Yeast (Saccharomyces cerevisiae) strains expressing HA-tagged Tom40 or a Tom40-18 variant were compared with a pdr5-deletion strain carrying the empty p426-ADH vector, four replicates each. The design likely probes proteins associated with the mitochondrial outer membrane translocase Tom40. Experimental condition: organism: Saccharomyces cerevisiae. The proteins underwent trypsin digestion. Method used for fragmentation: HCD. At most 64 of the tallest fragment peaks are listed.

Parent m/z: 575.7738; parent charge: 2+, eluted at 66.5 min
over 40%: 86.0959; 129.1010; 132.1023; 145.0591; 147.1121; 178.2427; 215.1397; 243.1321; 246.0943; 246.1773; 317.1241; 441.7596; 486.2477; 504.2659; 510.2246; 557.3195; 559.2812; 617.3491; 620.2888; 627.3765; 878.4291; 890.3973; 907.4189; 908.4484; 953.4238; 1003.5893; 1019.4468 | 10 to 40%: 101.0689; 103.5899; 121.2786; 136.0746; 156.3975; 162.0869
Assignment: SGQNM[Oxidation]LKDEL
Certainty: very high
PTMs: oxidation on M5
Calculated monoisotopic mass: 1149.5336 Da
Error: -0.5 ppm
Bond coverage: 6 of 9
Measured neutral mass: 1149.533 Da
Residues the ladder does not order: S1-G2, N4-M5, K7-D8
Marked peaks: 132.1023 is y1, 504.2659 is y4, 617.3491 is y5, 878.4291 is y7, 145.0591 is b2, 890.3973 is b8, 1019.4468 is b9, 510.2246 is b9 2+, 243.1321 is y2-H2O, 486.2477 is y4-H2O, 86.0959 is Imm-L/I